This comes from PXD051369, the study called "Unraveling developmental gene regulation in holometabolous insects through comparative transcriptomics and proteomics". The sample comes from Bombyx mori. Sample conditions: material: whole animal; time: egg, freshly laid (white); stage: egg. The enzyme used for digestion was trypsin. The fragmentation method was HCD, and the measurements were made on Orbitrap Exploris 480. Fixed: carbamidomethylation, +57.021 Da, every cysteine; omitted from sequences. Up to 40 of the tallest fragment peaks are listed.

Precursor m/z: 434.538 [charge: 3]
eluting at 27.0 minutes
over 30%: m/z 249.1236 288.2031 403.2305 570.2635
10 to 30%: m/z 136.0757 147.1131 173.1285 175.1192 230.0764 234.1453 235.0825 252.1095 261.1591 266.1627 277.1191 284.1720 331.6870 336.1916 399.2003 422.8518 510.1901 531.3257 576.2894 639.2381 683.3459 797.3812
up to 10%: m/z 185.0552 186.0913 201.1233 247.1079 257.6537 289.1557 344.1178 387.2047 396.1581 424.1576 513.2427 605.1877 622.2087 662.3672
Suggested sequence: FENNNLGNDHK
How sure: very likely
Modifications: none
Calculated mass: 1300.5796 Da
Share of listed intensity explained: 30%
Backbone bonds with an ion: 7 of 10
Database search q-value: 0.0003
Measured neutral mass: 1300.592 Da
Stretches of unproven order: F1-E2
Annotation:
- 147.1131: y1
- 284.1720: y2
- 399.2003: y3
- 513.2427: y4
- 570.2635: y5
- 683.3459: y6
- 277.1191: b2
- 266.1627: y2-H2O
- 249.1236: a2
- 424.1576: int. GNDH
Probably mixed in: NHEEEMKDLR, 3+, precursor 434.20. Ions: y1 175.1192, b2 252.1095, y2 288.2031, y3 403.2305, y4 531.3257, b5 639.2381, y5 662.3672